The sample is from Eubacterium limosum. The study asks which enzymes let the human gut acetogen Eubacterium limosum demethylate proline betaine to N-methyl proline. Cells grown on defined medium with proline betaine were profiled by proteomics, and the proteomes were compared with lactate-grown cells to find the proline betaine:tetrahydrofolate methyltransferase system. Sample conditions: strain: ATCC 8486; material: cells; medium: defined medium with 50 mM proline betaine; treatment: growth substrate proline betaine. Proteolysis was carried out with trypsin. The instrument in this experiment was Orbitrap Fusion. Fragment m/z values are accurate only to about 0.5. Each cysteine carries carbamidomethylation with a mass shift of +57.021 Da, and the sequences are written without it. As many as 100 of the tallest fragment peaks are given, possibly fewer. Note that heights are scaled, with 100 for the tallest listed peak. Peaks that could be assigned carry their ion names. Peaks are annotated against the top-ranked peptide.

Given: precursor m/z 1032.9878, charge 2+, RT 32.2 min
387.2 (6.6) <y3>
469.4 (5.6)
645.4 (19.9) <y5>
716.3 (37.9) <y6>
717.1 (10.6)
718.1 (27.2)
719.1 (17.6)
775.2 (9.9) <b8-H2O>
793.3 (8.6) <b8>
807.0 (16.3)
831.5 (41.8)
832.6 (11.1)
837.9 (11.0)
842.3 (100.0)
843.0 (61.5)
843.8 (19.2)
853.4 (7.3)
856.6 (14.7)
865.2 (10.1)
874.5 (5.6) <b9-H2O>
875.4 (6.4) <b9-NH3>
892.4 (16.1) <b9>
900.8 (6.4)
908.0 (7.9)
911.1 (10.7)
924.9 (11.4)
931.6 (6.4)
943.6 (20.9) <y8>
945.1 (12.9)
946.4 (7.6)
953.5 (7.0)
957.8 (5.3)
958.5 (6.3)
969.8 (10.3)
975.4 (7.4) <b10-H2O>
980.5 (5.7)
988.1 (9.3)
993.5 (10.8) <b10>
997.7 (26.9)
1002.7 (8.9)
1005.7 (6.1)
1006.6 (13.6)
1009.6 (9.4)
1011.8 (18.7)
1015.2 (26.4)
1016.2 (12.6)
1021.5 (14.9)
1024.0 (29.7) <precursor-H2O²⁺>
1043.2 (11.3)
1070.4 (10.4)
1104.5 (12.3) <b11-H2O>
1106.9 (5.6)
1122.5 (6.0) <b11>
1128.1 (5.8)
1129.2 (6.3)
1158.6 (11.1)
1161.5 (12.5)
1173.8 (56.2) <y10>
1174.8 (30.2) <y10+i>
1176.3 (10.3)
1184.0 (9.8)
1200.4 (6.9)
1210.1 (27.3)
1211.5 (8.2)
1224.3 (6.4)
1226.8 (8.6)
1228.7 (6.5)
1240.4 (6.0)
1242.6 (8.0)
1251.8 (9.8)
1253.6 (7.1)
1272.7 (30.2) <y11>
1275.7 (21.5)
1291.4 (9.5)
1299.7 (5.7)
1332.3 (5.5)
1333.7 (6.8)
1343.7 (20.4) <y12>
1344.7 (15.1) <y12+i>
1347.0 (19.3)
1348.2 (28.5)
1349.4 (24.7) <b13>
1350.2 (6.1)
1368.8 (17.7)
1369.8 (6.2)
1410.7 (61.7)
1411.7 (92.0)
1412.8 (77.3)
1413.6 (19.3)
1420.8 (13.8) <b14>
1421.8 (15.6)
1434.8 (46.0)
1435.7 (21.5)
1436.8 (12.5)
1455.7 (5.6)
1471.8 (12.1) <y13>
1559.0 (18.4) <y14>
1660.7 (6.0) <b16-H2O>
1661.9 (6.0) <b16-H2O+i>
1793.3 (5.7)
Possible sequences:
1. GCMGTSQAVTENIAEEIVR - confident, 99%
Molecular formula: C83H141N25O32S2
Calculated mass: 2063.9616 Da
Explained intensity: 25%
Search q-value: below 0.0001
Order not shown by the fragments: G1-T5, N12-I13, I17-R19